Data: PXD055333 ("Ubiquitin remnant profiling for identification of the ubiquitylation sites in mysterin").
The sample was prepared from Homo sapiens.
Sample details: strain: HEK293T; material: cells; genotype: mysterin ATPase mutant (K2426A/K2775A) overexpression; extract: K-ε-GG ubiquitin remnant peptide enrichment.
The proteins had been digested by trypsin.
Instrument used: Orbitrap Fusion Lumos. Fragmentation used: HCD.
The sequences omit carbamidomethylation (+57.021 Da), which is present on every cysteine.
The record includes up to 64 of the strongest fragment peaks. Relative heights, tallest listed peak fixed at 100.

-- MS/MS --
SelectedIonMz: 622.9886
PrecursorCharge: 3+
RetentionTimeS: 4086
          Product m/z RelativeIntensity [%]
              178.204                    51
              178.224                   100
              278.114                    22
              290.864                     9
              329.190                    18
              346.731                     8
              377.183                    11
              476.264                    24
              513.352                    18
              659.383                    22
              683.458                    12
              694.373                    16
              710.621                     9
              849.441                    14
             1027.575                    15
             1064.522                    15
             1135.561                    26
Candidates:
#1 GGYVIK(+114.04)ASEGPAFFPGR (very likely, 90%)
Modifications: a diglycine remnant of ubiquitin on K6
Elemental formula: C86H127N23O24
Monoisotopic mass: 1865.9424 Da
Precursor error: +0.8 ppm
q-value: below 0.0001
Source protein: Phenylalanine--tRNA ligase beta subunit (FARSB, Q9NSD9)
Organism: Homo sapiens
Observed mass: 1865.944 Da
What each peak is:
y3 329.190
y4 476.264
y6 694.373
y10 1064.522
y11 1135.561
b3 278.114
b4 377.183